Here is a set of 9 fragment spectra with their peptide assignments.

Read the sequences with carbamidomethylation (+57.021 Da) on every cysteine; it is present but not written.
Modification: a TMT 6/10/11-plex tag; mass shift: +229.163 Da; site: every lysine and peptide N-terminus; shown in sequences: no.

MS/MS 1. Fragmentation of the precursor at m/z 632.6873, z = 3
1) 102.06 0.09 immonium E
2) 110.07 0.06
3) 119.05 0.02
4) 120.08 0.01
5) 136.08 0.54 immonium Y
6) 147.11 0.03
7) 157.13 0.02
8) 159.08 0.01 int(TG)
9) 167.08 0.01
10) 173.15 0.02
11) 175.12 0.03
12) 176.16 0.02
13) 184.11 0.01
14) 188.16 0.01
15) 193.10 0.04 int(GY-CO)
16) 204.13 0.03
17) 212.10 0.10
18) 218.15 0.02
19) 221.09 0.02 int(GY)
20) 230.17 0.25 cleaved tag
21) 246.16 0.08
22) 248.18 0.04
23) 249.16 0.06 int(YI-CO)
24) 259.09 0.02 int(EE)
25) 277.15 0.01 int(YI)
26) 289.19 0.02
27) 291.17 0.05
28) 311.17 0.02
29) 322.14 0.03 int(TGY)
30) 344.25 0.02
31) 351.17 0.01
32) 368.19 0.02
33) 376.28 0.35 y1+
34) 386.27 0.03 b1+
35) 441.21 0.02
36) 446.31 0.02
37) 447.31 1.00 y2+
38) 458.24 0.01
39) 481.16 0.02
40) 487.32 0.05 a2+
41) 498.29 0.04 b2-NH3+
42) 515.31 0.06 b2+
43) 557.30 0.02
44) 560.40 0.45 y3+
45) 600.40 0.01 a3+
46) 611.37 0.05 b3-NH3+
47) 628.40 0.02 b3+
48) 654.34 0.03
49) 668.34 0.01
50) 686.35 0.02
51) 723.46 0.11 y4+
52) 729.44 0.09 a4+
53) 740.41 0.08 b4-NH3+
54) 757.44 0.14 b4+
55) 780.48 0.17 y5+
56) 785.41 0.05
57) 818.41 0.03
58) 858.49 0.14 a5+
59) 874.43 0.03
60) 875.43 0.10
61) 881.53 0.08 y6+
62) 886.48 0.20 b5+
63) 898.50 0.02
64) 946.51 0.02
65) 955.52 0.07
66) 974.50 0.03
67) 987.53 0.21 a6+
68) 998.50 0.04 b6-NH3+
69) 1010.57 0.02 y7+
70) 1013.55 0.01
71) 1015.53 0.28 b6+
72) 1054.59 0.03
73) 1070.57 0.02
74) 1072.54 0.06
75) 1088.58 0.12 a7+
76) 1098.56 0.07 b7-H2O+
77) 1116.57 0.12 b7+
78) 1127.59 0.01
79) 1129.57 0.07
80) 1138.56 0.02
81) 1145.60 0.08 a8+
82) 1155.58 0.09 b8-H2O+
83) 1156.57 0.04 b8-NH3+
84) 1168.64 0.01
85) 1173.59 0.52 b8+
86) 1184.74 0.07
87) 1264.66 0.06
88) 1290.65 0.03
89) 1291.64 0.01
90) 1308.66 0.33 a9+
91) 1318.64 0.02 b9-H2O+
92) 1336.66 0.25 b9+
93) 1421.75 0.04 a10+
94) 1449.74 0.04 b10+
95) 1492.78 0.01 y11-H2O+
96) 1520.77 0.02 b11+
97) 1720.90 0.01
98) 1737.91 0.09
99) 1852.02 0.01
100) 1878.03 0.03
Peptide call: RELEEETGYIAK
ID confidence: high
Chemical formula: C78[13C]8H140N18[15N]2O27 | Bonds covered: 11 of 11 | Precursor neutral mass: 1895.040 Da

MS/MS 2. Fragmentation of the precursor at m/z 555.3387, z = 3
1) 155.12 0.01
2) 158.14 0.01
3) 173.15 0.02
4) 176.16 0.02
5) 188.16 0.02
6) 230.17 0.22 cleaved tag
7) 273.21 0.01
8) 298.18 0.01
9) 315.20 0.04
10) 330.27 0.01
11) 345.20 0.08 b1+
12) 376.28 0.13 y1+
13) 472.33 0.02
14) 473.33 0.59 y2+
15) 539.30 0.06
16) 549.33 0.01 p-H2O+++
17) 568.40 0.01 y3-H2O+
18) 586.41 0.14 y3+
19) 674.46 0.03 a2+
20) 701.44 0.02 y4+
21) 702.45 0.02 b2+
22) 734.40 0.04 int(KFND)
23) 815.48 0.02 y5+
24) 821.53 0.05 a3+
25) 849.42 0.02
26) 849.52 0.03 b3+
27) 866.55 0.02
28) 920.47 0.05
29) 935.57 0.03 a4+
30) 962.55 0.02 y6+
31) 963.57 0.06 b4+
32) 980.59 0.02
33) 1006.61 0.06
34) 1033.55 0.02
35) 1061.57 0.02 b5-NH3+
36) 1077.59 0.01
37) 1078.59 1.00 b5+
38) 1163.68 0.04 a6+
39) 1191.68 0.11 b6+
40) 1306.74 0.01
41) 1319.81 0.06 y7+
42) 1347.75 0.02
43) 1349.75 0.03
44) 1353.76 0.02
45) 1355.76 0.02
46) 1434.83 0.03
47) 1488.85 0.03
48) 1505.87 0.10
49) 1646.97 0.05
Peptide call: DKFNDIPK
ID confidence: high
Chemical formula: C68[13C]12H129N14[15N]3O20 | Bonds covered: 7 of 7 | Precursor neutral mass: 1662.994 Da

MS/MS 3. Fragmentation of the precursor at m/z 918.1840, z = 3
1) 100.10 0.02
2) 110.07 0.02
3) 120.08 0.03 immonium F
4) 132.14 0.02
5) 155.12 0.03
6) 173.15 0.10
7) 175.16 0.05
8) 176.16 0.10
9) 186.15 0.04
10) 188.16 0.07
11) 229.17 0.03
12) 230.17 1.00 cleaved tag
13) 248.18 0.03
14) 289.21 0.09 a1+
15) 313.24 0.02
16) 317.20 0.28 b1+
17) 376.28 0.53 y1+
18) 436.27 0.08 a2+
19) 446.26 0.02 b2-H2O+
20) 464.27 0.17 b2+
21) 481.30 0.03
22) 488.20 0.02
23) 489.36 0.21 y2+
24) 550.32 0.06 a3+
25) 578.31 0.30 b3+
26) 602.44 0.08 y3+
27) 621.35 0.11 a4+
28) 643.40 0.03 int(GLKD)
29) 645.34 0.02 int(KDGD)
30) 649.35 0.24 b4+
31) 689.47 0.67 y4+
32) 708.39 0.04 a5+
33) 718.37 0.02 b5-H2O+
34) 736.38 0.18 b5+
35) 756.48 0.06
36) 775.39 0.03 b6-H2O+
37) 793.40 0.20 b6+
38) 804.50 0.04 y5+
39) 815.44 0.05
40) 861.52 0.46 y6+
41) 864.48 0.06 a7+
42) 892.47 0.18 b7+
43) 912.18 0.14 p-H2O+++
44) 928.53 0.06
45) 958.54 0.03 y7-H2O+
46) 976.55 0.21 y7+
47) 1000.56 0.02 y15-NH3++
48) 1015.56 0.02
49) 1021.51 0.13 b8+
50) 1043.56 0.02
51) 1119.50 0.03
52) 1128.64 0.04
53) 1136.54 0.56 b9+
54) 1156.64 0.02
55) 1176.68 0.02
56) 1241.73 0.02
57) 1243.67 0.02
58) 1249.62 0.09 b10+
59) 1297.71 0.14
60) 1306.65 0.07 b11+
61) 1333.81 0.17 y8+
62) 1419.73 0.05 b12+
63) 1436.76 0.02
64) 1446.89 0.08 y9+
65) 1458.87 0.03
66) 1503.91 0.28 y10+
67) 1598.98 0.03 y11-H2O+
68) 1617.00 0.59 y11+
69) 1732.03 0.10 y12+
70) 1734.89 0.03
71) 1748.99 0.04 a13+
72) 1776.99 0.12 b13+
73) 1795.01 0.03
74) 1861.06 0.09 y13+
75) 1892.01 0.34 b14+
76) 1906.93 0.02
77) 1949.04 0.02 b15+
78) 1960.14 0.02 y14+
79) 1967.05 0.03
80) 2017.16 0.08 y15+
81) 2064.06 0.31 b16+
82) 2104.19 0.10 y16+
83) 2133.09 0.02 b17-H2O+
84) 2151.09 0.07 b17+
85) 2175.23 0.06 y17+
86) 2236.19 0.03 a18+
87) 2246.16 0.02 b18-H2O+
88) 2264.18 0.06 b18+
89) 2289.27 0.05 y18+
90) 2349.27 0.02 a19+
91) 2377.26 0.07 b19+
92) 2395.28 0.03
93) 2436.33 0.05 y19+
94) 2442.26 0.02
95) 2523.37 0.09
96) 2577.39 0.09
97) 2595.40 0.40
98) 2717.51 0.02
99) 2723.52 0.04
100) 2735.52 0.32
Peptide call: SFNASGVEDIGLKDGDSLLK
ID confidence: high
Chemical formula: C113[13C]12H205N26[15N]3O39 | Bonds covered: 19 of 19 | Precursor neutral mass: 2751.530 Da

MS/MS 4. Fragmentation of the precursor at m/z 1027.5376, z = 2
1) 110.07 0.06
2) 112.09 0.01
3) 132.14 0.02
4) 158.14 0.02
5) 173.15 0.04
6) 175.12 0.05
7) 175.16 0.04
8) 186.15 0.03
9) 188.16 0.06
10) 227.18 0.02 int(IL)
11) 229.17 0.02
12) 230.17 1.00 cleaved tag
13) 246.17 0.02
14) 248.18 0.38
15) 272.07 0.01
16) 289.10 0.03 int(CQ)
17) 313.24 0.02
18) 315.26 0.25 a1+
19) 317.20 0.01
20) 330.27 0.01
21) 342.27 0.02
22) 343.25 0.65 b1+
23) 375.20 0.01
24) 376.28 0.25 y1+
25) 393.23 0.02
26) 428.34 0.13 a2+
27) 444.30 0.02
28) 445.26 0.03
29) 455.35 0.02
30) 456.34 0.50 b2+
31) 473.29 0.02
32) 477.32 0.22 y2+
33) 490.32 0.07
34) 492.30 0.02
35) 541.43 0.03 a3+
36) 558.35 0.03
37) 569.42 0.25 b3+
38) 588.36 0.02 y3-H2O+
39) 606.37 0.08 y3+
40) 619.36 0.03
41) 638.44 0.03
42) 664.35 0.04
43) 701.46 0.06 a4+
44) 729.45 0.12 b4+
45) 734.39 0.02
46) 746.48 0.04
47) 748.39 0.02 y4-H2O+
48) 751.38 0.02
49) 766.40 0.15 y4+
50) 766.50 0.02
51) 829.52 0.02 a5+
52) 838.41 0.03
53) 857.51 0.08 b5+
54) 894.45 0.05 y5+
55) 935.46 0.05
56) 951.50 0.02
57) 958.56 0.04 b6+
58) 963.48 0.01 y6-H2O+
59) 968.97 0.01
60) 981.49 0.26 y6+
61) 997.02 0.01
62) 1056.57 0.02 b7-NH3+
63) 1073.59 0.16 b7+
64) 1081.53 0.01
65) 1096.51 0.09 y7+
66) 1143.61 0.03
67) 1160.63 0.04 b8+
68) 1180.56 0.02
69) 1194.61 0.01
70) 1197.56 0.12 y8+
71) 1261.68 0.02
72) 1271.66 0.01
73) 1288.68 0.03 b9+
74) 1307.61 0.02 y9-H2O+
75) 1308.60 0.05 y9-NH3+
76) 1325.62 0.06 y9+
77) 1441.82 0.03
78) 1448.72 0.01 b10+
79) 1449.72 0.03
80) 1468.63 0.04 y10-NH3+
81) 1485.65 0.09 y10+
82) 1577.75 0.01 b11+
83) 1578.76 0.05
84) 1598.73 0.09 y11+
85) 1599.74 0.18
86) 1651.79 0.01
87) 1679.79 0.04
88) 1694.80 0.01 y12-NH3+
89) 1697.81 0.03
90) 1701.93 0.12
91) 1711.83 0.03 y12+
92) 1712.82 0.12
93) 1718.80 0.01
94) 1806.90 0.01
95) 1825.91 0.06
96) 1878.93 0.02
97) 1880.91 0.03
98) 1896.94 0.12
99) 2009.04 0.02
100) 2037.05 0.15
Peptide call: LILCQTDSQCETK
ID confidence: high
Chemical formula: C80[13C]8H150N20[15N]2O29S2 | Bonds covered: 12 of 12 | Precursor neutral mass: 2053.061 Da

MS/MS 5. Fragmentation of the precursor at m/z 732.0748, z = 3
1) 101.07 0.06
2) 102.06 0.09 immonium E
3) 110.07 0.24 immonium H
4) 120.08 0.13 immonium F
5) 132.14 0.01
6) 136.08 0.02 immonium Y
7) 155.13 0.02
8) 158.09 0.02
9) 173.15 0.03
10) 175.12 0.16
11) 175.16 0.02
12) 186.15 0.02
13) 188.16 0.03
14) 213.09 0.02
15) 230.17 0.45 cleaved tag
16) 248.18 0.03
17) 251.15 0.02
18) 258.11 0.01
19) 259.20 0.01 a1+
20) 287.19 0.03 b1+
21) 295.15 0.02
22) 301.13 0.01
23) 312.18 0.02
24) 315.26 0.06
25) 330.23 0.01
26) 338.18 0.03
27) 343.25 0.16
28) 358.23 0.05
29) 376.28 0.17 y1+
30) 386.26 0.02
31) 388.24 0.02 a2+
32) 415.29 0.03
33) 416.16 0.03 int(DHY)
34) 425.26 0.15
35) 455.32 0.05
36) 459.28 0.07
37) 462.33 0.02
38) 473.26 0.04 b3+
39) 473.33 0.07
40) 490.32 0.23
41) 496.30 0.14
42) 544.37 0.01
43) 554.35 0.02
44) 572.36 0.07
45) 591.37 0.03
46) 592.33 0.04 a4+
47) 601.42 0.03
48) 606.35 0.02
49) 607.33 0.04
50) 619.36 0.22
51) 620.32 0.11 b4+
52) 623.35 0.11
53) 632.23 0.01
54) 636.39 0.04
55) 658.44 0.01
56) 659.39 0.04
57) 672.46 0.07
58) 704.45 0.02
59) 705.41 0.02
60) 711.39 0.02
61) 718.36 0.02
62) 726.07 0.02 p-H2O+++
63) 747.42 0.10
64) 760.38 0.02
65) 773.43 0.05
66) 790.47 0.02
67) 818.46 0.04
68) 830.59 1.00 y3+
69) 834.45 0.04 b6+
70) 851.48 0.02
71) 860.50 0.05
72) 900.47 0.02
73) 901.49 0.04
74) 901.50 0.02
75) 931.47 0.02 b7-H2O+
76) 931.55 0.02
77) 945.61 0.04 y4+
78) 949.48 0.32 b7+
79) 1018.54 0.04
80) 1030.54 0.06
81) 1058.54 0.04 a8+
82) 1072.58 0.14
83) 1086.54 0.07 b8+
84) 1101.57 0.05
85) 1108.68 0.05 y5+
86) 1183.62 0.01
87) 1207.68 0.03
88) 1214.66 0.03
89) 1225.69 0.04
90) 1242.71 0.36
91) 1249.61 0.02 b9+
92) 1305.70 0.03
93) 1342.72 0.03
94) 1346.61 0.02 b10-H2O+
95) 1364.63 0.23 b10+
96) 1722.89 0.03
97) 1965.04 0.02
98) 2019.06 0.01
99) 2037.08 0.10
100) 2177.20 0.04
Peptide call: GEGFLTDHYDPKK
ID confidence: high
Chemical formula: C92[13C]12H159N20[15N]3O28 | Bonds covered: 9 of 12 | Precursor neutral mass: 2193.203 Da

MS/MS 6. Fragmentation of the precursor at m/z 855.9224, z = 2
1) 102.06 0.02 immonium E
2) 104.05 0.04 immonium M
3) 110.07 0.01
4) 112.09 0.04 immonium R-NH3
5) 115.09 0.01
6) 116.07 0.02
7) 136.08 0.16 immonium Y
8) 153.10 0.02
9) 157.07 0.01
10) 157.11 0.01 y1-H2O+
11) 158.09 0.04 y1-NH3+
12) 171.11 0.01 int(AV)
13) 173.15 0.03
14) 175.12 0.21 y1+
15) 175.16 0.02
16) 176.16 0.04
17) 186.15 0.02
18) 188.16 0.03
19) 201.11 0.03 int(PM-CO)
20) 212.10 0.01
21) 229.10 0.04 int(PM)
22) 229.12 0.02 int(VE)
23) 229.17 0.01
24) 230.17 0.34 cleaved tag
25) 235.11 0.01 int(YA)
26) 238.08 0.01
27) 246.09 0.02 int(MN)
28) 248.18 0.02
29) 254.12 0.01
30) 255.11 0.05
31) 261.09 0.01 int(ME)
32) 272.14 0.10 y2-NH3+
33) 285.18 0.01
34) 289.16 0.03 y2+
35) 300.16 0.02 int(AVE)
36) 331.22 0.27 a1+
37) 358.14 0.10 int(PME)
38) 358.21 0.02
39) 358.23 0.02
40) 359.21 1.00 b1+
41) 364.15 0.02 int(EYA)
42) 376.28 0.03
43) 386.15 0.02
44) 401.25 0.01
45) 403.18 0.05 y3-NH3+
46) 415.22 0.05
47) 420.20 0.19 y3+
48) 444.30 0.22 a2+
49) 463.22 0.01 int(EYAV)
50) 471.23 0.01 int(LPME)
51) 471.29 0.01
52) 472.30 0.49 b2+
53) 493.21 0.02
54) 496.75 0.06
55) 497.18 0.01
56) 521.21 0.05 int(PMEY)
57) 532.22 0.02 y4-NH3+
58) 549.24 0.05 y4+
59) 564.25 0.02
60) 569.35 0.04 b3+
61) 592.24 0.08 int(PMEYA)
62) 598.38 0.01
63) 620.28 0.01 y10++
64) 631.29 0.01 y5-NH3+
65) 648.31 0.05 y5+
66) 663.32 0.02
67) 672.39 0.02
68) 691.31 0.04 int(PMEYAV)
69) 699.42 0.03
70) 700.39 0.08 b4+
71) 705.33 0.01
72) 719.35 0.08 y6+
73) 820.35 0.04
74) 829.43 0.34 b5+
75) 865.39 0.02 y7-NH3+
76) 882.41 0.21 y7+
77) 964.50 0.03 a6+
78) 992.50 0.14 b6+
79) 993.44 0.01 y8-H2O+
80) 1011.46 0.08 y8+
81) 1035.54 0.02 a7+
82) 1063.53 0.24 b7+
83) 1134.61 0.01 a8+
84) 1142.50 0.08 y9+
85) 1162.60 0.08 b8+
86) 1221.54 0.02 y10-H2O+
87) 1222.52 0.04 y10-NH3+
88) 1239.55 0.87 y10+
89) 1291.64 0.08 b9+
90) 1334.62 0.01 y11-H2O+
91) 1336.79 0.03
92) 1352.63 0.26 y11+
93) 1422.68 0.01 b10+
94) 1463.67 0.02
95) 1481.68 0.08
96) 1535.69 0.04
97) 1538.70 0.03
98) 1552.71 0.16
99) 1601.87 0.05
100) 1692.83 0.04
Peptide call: ELPMEYAVEMNR
ID confidence: high
Chemical formula: C71[13C]4H120N17[15N]O23S2 | Bonds covered: 11 of 11 | Precursor neutral mass: 1709.830 Da

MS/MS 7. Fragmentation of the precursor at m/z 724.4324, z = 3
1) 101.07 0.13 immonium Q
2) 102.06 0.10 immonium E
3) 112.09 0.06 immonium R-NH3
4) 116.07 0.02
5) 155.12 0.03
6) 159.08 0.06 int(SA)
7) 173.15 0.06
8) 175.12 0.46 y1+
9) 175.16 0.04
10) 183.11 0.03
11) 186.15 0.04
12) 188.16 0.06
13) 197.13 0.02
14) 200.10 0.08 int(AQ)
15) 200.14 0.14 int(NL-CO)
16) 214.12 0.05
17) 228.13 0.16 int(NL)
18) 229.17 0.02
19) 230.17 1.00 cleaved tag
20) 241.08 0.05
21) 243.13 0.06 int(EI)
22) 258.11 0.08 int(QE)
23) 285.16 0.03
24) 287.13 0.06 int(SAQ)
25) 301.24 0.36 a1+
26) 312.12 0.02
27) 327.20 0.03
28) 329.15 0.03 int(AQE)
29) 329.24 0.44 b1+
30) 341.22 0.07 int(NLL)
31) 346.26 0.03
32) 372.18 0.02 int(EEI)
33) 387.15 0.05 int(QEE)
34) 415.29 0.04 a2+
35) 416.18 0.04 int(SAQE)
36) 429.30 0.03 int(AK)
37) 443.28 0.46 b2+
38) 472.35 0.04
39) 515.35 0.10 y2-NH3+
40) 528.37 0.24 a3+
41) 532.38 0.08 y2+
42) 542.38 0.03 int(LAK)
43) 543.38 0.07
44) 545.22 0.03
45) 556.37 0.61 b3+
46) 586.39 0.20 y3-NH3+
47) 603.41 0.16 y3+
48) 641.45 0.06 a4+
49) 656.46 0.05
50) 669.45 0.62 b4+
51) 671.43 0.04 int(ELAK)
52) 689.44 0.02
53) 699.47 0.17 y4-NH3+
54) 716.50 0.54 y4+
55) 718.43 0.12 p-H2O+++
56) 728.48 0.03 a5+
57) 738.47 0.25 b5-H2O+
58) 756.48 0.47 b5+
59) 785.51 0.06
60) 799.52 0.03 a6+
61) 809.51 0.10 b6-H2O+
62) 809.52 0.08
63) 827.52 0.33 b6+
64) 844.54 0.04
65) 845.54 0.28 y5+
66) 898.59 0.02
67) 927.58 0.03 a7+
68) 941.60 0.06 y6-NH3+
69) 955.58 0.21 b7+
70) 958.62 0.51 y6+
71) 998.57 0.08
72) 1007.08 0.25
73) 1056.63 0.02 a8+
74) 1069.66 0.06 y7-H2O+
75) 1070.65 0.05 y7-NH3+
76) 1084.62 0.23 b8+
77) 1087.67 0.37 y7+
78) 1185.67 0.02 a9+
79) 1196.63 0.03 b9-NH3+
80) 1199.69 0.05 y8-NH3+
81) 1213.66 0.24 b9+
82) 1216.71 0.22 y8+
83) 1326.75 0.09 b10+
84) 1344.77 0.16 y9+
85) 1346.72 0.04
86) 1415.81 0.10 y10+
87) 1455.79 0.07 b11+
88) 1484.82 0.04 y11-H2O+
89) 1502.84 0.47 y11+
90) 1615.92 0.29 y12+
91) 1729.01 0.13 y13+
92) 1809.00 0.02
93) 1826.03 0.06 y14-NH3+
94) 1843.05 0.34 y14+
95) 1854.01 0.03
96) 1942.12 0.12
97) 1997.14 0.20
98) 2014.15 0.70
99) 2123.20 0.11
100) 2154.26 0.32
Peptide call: VNLLSAQEEIELAKR
ID confidence: high
Chemical formula: C90[13C]8H169N23[15N]2O29 | Bonds covered: 14 of 14 | Precursor neutral mass: 2170.275 Da

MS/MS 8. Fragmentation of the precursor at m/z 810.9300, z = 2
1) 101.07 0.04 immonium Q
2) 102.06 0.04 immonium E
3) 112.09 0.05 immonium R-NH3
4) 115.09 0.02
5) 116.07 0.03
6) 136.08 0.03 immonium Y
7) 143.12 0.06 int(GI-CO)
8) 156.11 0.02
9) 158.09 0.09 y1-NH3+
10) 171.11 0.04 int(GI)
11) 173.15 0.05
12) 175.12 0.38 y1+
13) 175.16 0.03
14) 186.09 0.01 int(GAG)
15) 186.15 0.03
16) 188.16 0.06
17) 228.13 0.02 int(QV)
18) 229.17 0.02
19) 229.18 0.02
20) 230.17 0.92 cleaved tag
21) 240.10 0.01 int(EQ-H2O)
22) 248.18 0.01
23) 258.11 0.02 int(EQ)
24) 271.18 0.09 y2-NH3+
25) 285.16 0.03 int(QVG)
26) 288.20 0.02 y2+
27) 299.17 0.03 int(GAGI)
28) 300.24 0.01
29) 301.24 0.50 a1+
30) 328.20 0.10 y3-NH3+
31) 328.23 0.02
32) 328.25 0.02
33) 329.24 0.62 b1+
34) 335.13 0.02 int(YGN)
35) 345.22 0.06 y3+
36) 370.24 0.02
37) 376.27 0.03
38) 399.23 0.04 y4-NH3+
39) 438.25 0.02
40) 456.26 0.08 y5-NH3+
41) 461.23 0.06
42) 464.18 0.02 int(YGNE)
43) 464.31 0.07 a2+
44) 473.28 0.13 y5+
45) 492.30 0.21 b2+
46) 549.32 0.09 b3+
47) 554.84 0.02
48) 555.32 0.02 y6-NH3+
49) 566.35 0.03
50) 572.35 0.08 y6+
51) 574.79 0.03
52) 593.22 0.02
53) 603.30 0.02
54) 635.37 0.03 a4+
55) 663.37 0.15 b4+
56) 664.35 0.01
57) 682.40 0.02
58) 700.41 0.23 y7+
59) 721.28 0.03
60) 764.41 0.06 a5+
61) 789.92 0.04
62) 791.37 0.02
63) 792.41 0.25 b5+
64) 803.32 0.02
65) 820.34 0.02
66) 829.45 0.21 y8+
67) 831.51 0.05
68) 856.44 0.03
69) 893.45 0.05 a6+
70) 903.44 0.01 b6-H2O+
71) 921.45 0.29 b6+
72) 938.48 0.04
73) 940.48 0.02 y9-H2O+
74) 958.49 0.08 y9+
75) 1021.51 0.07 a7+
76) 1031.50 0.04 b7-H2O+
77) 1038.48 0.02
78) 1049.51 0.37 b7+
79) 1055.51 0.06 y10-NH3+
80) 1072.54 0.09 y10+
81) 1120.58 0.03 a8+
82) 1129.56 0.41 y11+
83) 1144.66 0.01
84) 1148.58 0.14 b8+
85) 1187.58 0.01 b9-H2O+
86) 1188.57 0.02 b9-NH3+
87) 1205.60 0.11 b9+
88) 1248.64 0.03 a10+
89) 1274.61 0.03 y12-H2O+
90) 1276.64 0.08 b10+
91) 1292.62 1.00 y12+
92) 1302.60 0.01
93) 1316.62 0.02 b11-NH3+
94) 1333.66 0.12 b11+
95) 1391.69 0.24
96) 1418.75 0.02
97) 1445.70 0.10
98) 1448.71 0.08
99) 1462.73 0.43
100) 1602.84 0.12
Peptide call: VYGNEEQVGAGIR
ID confidence: high
Chemical formula: C67[13C]4H114N19[15N]O23 | Bonds covered: 12 of 12 | Precursor neutral mass: 1619.845 Da

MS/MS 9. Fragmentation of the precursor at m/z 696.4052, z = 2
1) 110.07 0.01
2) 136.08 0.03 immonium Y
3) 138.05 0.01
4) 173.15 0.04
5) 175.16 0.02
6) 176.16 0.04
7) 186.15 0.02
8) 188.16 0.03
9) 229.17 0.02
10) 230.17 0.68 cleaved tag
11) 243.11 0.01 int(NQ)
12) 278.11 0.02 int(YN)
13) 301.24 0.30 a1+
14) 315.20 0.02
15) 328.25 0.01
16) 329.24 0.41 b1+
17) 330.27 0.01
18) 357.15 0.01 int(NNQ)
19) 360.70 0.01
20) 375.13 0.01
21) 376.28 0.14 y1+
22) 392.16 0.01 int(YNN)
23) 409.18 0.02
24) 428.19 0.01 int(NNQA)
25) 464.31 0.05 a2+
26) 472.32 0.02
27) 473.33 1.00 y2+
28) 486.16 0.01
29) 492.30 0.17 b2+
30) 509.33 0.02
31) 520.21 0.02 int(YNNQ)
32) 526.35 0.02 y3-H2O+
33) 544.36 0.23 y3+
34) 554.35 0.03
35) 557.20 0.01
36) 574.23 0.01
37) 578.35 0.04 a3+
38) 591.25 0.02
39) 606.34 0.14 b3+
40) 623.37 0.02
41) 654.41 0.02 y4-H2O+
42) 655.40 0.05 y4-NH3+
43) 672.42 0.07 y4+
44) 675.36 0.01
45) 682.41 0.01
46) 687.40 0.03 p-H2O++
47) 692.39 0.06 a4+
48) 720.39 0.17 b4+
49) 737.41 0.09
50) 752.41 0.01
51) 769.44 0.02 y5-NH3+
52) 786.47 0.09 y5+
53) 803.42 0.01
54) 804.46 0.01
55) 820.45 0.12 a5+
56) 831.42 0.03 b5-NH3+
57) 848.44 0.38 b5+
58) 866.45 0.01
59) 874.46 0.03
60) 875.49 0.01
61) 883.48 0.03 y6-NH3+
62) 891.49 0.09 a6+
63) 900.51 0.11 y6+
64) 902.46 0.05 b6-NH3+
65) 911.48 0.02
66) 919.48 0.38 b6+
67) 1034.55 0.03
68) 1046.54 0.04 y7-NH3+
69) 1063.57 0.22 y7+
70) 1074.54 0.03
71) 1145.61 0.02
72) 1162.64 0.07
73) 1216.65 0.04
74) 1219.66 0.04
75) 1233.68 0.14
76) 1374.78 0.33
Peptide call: VYNNQAPK
ID confidence: high
Chemical formula: C57[13C]8H104N14[15N]2O17 | Bonds covered: 7 of 7 | Precursor neutral mass: 1390.796 Da

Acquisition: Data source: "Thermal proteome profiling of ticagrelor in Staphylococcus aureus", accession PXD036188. In terms of species, the sample is from Staphylococcus aureus. Cleavage enzyme: trypsin. Measured on Q Exactive.